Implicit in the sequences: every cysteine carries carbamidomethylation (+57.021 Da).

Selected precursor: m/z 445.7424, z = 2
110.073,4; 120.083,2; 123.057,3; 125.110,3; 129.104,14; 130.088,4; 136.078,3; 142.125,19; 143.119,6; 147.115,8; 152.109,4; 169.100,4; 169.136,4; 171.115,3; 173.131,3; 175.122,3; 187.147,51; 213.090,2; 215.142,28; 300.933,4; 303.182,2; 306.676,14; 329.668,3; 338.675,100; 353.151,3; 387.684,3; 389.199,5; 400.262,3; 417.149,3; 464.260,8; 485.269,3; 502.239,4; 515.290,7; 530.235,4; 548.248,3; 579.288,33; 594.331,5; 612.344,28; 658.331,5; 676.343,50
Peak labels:
338.675: y6(2+)
187.147: a2
676.343: y6
579.288: y5
215.142: b2
612.344: y6-CH4SO
129.104: y1-H2O
306.676: y6-CH4SO(2+)
464.260: y4
147.115: y1
515.290: y5-CH4SO
389.199: y7(2+)
530.235: internal-PN(deam)GM(ox)I
130.088: y1-NH3
417.149: internal-PN(deam)GM(ox)
400.262: y4-CH4SO
213.090: internal-PN(deam)
Peptide matches:
#1 ITPN(deam)GM(ox)IK (0.99)
Modified residues: deamidation on N4 and oxidation on M6; Elemental formula: C38H67N9O13S; Calculated mass: 889.4579 Da; Intensity explained: 79%; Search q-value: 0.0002; Observed mass: 889.470 Da

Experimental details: Sample details: material: bacterial cells; medium: meat simulation medium; time: exponential growth phase. Digestion protease: trypsin. Instrument used: Q Exactive HF-X. Fragmentation used: HCD.